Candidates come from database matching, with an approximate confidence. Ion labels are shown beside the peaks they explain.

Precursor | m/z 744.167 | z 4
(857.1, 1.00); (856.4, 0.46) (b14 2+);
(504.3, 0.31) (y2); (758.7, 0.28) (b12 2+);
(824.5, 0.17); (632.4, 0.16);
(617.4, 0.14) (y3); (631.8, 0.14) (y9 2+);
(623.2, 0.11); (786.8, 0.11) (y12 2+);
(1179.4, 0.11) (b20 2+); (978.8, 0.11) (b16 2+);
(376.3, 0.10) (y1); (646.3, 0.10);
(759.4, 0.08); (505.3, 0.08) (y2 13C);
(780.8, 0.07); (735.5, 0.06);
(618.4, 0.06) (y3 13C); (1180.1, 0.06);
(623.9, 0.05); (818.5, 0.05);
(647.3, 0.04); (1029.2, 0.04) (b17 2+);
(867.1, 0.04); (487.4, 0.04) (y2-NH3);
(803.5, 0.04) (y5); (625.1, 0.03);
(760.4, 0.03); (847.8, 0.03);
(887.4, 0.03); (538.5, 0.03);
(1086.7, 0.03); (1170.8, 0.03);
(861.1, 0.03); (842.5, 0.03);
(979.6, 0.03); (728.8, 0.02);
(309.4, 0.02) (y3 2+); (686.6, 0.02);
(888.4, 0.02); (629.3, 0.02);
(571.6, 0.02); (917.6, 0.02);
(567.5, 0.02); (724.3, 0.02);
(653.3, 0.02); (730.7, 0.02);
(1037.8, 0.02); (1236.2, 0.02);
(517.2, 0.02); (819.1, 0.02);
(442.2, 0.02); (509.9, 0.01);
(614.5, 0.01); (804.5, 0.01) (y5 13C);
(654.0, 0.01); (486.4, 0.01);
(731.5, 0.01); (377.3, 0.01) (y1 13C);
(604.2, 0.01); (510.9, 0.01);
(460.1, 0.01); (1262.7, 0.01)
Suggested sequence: [+229.1629]-VIPSQEHLN[+0.9840]GPLPVPFTNGEIQK[+229.1629] - 90%
Modifications: a TMT 6/10/11-plex tag on the N-terminus, deamidation on N9 and a TMT 6/10/11-plex tag on K23 | Chemical formula: C130[13C]8H219N31[15N]2O39 | Theoretical neutral mass: 2972.6377 Da | Share of listed intensity explained: 43% | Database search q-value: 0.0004 | From protein: Na(+)/H(+) exchange regulatory cofactor NHE-RF1 (NHERF1, O14745) | Protein's organism: Homo sapiens | Observed mass: 2972.639 Da | Order not shown by the fragments: V1-P11, P13-V14, P15-F16, G19-E20

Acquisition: The sample is from Homo sapiens. The sample: run type: fraction series; strain: Jurkat; material: cells; health: T-cell acute lymphoblastic leukemia cell line; time: 4 hours; tmt channels: vehicle (DMSO) x3, ALV1 1 µM, ALV2 1 µM; fraction: 4. The sample was digested using trypsin. The fragmentation method was CID, and the measurements were made on Orbitrap Fusion Lumos. Low-resolution MS/MS; allow 0.5 m/z on fragment masses.